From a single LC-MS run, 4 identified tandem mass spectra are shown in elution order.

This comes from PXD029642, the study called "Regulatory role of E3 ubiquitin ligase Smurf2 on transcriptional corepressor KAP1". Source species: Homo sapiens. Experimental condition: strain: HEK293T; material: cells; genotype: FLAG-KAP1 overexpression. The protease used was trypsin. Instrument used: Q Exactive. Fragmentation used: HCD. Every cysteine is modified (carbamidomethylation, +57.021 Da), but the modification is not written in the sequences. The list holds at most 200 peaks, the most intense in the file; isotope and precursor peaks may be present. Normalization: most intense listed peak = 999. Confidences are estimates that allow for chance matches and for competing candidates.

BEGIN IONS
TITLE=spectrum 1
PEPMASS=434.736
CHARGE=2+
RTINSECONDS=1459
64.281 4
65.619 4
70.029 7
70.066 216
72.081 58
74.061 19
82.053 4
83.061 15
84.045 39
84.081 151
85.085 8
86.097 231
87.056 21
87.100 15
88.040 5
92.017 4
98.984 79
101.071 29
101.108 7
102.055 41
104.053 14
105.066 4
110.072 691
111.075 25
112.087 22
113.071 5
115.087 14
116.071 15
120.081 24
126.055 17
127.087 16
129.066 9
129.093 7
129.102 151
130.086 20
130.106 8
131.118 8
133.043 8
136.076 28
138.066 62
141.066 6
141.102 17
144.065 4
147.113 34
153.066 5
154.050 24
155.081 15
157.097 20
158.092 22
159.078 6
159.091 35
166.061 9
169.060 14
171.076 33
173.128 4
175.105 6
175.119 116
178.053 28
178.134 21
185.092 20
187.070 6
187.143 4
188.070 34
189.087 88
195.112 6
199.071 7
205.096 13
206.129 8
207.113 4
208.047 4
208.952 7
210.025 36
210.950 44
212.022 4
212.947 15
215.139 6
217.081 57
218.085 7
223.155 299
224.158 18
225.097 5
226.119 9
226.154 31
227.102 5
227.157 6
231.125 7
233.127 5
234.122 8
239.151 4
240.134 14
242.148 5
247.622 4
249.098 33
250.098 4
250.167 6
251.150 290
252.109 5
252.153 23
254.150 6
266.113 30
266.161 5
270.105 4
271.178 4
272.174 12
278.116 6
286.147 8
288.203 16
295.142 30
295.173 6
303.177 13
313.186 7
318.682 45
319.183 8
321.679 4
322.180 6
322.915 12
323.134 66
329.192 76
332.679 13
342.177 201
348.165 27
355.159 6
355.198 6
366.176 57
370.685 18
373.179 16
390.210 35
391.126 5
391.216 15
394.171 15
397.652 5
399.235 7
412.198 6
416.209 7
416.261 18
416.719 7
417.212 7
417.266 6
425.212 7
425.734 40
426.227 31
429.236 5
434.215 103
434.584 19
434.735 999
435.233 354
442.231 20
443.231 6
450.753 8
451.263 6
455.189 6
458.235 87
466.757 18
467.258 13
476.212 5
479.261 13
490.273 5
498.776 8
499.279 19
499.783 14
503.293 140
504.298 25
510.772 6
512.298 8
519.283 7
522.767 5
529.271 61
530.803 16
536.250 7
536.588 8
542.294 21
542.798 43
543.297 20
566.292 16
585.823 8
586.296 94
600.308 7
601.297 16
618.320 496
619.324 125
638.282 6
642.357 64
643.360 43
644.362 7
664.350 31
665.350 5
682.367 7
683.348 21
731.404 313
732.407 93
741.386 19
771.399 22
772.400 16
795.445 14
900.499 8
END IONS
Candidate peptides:
  HLDLSQR (99%)
Elemental formula: C36H61N13O12
Calculated mass: 867.4563 Da
Ion assignments: y1 (175.119); y2 (303.177); y3 (390.210); y4 (503.293); y5 (618.320); y6 (731.404); b2 (251.150); b3 (366.176); b4 (479.261); b4++ (240.134); b5 (566.292); y1-NH3 (158.092); y3-NH3 (373.179); y5-H2O (600.308); y5-NH3 (601.297); b3-H2O (348.165); a2 (223.155); a4 (451.263); parent-H2O++ (425.734); parent++ (434.735); internal LDLS (429.236); Q-NH3 immonium (84.045); L/I immonium (86.097); D immonium (88.040); Q immonium (101.071); H immonium (110.072); R-NH3 immonium (112.087); L/I immonium 13C (87.100); H immonium 13C (111.075); a2 13C (224.158); b2 13C (252.153); y3 13C (391.216); parent++ 13C (435.233); y4 13C (504.298); y5 13C (619.324); y6 13C (732.407)

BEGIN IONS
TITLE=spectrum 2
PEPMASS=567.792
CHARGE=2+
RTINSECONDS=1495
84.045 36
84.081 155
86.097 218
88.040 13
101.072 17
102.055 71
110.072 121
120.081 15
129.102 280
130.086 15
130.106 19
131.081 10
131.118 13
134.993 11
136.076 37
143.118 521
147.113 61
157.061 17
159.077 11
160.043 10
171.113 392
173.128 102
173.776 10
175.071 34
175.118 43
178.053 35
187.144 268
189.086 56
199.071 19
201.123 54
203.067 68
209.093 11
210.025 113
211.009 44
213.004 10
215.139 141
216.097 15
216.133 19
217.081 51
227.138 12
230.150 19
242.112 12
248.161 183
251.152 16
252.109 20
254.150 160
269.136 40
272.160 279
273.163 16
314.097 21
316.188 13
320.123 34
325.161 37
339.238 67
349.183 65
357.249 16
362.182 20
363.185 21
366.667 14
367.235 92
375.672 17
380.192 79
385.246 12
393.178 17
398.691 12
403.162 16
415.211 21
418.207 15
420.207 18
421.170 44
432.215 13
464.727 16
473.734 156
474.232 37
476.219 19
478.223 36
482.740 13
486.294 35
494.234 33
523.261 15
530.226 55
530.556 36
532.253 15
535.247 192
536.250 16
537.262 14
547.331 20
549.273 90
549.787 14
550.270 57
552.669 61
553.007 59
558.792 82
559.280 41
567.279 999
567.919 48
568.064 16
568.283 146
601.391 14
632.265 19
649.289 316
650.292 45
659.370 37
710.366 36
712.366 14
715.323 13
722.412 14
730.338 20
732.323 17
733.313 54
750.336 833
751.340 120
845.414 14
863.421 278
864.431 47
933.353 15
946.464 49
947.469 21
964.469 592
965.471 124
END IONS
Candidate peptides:
  AVTLTNGESSR (99%)
Elemental formula: C45H79N15O19
Calculated mass: 1133.5677 Da
Ion assignments: y1 (175.118); y3 (349.183); y4 (478.223); y5 (535.247); y6 (649.289); y7 (750.336); y7++ (375.672); y8 (863.421); y8++ (432.215); y9 (964.469); y9++ (482.740); b2 (171.113); b3 (272.160); b4 (385.246); b5 (486.294); y6-NH3 (632.265); y7-H2O (732.323); y7-NH3 (733.313); y7-H2O++ (366.667); y8-H2O (845.414); y9-H2O (946.464); y9-H2O++ (473.734); b3-H2O (254.150); b4-H2O (367.235); a2 (143.118); a4 (357.249); parent-NH3++ (559.280); internal SS-H2O (157.061); internal VT-CO (173.128); internal SS (175.071); internal TL-CO (187.144); internal ES-CO (189.086); internal ES-H2O (199.071); internal VT (201.123); internal TL (215.139); internal TN (216.097); internal ES (217.081); internal TLT (316.188); E-H2O immonium (84.045); L/I immonium (86.097); E immonium (102.055); b3 13C (273.163); y9-H2O++ 13C (474.232); y5 13C (536.250); y6 13C (650.292); y7 13C (751.340); y8 13C (864.431); y9-H2O 13C (947.469); y9 13C (965.471)

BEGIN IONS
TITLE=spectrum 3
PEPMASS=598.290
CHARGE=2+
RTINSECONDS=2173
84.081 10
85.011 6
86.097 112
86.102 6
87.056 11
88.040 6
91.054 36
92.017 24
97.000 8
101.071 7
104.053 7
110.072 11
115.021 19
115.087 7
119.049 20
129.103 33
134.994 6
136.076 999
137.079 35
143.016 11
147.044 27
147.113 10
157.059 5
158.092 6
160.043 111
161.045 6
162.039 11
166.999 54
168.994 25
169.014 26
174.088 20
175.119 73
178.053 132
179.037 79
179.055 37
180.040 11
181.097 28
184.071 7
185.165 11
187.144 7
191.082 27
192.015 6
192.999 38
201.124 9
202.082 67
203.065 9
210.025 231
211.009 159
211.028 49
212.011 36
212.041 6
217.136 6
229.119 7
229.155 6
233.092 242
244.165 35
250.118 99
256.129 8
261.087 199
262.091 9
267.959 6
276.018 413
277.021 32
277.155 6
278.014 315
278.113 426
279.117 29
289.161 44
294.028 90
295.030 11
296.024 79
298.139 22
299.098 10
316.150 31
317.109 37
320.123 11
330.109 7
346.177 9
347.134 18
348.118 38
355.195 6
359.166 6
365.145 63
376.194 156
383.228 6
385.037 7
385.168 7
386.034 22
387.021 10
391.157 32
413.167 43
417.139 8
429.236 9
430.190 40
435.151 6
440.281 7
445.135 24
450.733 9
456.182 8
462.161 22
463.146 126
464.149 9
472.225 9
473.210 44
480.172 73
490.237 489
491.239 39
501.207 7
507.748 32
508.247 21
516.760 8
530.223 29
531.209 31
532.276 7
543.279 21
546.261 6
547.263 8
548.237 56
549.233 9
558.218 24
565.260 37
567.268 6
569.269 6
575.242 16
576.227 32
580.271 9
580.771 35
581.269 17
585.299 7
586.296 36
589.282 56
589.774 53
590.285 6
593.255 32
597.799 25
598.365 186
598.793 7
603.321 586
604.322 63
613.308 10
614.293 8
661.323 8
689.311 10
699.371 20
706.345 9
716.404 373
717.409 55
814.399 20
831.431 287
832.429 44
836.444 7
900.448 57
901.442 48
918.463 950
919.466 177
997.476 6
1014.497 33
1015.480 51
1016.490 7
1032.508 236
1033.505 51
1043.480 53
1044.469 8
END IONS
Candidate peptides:
  YNSDLLNSNR (99%)
Elemental formula: C49H78N16O19
Calculated mass: 1194.5629 Da
Ion assignments: y1 (175.119); y2 (289.161); y3 (376.194); y4 (490.237); y5 (603.321); y6 (716.404); y7 (831.431); y8 (918.463); y9 (1032.508); y9++ (516.760); b2 (278.113); b3 (365.145); b4 (480.172); b5 (593.255); b6 (706.345); y1-NH3 (158.092); y3-NH3 (359.166); y4-H2O (472.225); y4-NH3 (473.210); y5-NH3 (586.296); y7-NH3 (814.399); y8-H2O (900.448); y8-H2O++ (450.733); y9-H2O (1014.497); y9-NH3 (1015.480); y9-H2O++ (507.748); b2-NH3 (261.087); b3-H2O (347.134); b3-NH3 (348.118); b4-H2O (462.161); b4-NH3 (463.146); b5-H2O (575.242); b5-NH3 (576.227); b6-NH3 (689.311); a2 (250.118); a5 (565.260); parent-H2O++ (589.282); parent-NH3++ (589.774); internal NS-CO (174.088); internal NS-H2O (184.071); internal DL-CO (201.124); internal NS (202.082); internal SD (203.065); internal DL (229.119); internal SDL-H2O (298.139); internal NSD-H2O (299.098); internal SDL (316.150); internal NSD (317.109); internal SDLL (429.236); internal NSDL (430.190); L/I immonium (86.097); N immonium (87.056); D immonium (88.040); Y immonium (136.076); Y immonium 13C (137.079); b2-NH3 13C (262.091); b2 13C (279.117); b4-NH3 13C (464.149); y4 13C (491.239); y9-H2O++ 13C (508.247); y5 13C (604.322); y6 13C (717.409); y7 13C (832.429); y8 13C (919.466); y9-NH3 13C (1016.490); y9 13C (1033.505)

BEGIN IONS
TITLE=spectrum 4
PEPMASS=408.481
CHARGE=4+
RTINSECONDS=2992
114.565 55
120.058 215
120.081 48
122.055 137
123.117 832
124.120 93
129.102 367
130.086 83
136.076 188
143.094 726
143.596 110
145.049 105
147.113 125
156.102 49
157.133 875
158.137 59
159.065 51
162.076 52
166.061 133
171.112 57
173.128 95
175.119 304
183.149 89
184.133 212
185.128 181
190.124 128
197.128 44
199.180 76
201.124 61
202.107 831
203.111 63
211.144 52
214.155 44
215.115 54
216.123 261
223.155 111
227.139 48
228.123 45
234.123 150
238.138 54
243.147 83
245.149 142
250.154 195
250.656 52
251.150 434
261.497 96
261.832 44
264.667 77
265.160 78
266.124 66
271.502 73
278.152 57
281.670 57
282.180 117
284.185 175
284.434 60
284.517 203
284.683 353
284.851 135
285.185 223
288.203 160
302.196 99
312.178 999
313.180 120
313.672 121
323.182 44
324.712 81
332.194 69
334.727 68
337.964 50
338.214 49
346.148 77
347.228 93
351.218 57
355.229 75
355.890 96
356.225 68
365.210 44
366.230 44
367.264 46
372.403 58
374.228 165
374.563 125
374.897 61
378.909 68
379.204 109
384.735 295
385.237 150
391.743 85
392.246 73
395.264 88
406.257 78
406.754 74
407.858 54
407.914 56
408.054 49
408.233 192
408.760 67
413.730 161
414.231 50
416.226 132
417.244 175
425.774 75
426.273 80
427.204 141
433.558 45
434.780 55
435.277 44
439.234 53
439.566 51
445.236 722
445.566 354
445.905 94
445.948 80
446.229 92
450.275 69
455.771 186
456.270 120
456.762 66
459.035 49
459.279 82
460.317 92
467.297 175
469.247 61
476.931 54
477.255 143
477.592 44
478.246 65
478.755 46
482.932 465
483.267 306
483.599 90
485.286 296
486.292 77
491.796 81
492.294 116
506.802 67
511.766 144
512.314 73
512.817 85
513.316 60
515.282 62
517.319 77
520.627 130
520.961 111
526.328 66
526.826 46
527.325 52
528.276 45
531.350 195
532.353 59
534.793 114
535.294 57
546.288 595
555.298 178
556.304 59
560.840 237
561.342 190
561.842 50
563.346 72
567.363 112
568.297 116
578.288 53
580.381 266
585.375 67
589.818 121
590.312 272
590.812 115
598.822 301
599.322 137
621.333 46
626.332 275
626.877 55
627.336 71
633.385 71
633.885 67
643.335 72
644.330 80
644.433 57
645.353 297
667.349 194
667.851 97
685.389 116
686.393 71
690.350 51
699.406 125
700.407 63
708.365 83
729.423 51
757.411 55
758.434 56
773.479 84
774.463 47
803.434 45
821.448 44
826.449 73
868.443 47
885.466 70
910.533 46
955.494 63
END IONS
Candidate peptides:
  ALLHQLESLAKDHR (99%)
Elemental formula: C71H119N23O21
Calculated mass: 1629.8951 Da
Ion assignments: y1 (175.119); y2 (312.178); y3 (427.204); y4 (555.298); y4++ (278.152); y5 (626.332); y5++ (313.672); y7 (826.449); y7++ (413.730); y8 (955.494); y8++ (478.246); y9++ (534.793); y10++ (598.822); y11++ (667.349); y11+++ (445.236); y12+++ (482.932); y13+++ (520.627); b2 (185.128); y8-H2O++ (469.247); y10-H2O++ (589.818); y10-NH3++ (590.312); a2 (157.133); internal LLHQ (492.294); a2 13C (158.137); y2 13C (313.180); y7++ 13C (414.231); y12+++ 13C (483.267); y12+++ 13C2 (483.599); y13+++ 13C (520.961); y9++ 13C (535.294); y4 13C (556.304); y10-NH3++ 13C (590.812); y10++ 13C (599.322); y5 13C (627.336); y11++ 13C (667.851)